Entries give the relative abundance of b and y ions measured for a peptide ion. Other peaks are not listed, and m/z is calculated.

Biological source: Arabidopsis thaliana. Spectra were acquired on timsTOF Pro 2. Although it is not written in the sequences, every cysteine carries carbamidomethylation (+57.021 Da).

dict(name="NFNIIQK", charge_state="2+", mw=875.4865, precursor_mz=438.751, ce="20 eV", ms2=[(501.34, 100, "y4"), (615.38, 85, "y5"), (262.12, 62, "b2"), (489.25, 57, "b4"), (602.33, 56, "b5"), (388.26, 41, "y3"), (762.45, 31, "y6"), (376.16, 17, "b3")])

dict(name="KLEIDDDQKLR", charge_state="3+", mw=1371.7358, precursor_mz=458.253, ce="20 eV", ms2=[(387.71, 100, "y6 2+"), (599.82, 48, "b10 2+"), (566.29, 43, "y9 2+"), (330.20, 41, "y5 2+"), (501.76, 32, "y8 2+"), (272.68, 30, "y4 2+"), (416.30, 30, "y3"), (659.38, 29, "y5"), (622.83, 25, "y10 2+"), (714.37, 24, "b6"), (544.36, 23, "y4"), (1085.55, 23, "b9"), (484.31, 20, "b4"), (774.41, 20, "y6"), (829.39, 20, "b7"), (1002.52, 12, "y8"), (889.44, 10, "y7"), (599.34, 3, "b5")])

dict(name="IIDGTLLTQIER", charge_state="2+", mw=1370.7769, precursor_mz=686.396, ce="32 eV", ms2=[(227.18, 100, "b2"), (726.44, 98, "b7"), (545.30, 85, "y4"), (500.27, 76, "b5"), (955.55, 65, "b9"), (759.44, 60, "y6"), (1145.62, 54, "y10"), (1030.59, 51, "y9"), (872.52, 38, "y7"), (646.35, 7, "y5")])

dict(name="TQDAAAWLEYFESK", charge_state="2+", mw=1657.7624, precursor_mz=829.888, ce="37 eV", ms2=[(744.33, 100, "b7"), (345.14, 92, "b3"), (915.45, 84, "y7"), (1429.66, 84, "y12"), (416.18, 80, "b4"), (1243.60, 73, "y10"), (857.42, 57, "b8"), (1101.53, 56, "y8"), (1172.56, 53, "y9"), (510.26, 41, "y4")])

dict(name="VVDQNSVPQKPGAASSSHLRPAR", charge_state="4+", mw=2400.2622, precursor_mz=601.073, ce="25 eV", ms2=[(548.29, 100, "b10 2+"), (830.46, 81, "y16 2+"), (653.85, 77, "y13 2+"), (923.52, 59, "y8"), (742.37, 55, "b7"), (643.30, 37, "b6"), (717.90, 28, "y14 2+")])

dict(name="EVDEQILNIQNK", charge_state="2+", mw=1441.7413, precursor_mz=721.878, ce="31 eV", ms2=[(842.51, 100, "y7"), (729.43, 89, "y6"), (502.30, 79, "y4"), (389.21, 70, "y3"), (827.41, 66, "b7"), (601.25, 64, "b5"), (616.34, 57, "y5"), (714.33, 55, "b6"), (970.57, 43, "y8"), (941.46, 37, "b8"), (1214.64, 34, "y10"), (1099.61, 32, "y9")])

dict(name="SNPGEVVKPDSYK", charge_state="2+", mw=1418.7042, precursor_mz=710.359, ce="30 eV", ms2=[(310.18, 100, "y2"), (512.24, 79, "y4"), (397.21, 73, "y3"), (836.45, 68, "y7"), (1023.51, 64, "b10"), (935.52, 63, "y8"), (609.29, 56, "y5"), (1121.58, 53, "y10")])

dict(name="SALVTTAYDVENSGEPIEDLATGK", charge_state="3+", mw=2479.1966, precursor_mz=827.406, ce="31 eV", ms2=[(371.23, 100, "b4"), (1004.97, 89, "y19 2+"), (1055.49, 87, "y20 2+"), (733.37, 78, "y7"), (272.16, 75, "b3"), (472.26, 73, "y9 2+"), (918.93, 69, "y17 2+"), (1537.70, 65, "b15"), (1351.64, 61, "b13"), (807.42, 59, "b8"), (943.51, 46, "y9"), (1129.57, 43, "y11"), (1330.65, 42, "y13"), (573.32, 38, "b6"), (922.45, 29, "b9"), (846.46, 21, "y8")])